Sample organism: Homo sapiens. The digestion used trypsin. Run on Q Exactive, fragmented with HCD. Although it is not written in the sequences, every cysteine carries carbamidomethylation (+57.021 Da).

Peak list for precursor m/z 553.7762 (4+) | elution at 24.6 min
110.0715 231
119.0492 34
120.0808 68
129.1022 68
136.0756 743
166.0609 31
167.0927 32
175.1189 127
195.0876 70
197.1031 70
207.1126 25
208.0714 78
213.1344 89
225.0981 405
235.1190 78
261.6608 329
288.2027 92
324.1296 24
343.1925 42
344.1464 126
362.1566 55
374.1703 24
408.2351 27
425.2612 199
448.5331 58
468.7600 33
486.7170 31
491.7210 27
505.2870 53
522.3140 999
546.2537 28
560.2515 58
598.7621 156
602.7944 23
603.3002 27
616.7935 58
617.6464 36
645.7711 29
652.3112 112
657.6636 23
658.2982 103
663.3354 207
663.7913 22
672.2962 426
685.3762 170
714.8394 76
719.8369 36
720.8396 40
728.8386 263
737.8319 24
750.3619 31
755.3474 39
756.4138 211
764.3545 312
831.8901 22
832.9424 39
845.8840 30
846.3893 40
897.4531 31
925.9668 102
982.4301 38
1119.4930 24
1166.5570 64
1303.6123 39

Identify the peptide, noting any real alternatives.
SHHGEHERPEFIAYPHLR
Assignment confidence: confident, 99%

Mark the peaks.
175.1189 (y1), 288.2027 (y2), 425.2612 (y3), 213.1344 (y3^2), 522.3140 (y4), 261.6608 (y4^2), 685.3762 (y5), 343.1925 (y5^2), 756.4138 (y6), 832.9424 (y13^2), 897.4531 (y14^2), 925.9668 (y15^2), 617.6464 (y15^3), 663.3354 (y16^3), 225.0981 (b2), 362.1566 (b3), 598.7621 (b10^2), 672.2962 (b11^2), 448.5331 (b11^3), 728.8386 (b12^2), 764.3545 (b13^2), 845.8840 (b14^2), 408.2351 (y3-NH3), 505.2870 (y4-NH3), 344.1464 (b3-H2O), 719.8369 (b12-H2O^2), 755.3474 (b13-H2O^2), 197.1031 (a2), 167.0927 (internal HG-CO), 195.0876 (internal HG), 235.1190 (internal PH), 324.1296 (internal HGE), 374.1703 (internal PEF), 110.0715 (immonium H), 120.0808 (immonium F), 136.0756 (immonium Y), 846.3893 (b14^2 M+1)